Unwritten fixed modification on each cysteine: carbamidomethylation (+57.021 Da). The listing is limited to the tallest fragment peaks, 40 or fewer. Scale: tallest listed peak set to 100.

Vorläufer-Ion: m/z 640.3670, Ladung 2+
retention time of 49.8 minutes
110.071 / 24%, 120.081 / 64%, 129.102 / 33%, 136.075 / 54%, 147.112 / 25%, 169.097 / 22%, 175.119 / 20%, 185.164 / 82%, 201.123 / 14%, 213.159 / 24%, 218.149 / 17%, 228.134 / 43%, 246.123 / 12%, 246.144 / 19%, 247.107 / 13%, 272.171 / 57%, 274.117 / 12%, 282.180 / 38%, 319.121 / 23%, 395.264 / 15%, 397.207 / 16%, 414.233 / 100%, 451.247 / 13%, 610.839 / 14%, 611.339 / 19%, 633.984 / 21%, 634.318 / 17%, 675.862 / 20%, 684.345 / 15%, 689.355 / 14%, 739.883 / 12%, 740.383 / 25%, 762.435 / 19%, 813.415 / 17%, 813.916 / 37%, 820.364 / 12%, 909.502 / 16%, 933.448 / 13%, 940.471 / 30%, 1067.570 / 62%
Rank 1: VIGTFSGIASTVK
Confidence: fairly high
Modifications: none; Theoretical neutral mass: 1278.7184 Da; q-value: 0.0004; Protein match: LOW QUALITY PROTEIN: signal recognition particle receptor subunit alpha-like isoform X1 (LOC116295319, A0A6P8HUK7); Residues: 379-391; Order taken from the database: V1-I2, G3-T4, S6-V12
Marked peaks: 120.081 is immonium F; 129.102 is y1-H2O; 147.112 is y1; 185.164 is a2; 213.159 is b2; 762.435 is y8; 909.502 is y9; 1067.570 is y11

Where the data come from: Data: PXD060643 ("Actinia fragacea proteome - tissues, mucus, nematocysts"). The sample under study is from Actinia fragacea. The sample: material: nematocysts; extract: SDT buffer protein extract, trypsin digest. enzyme=trypsin. Spectra were acquired on Q Exactive HF.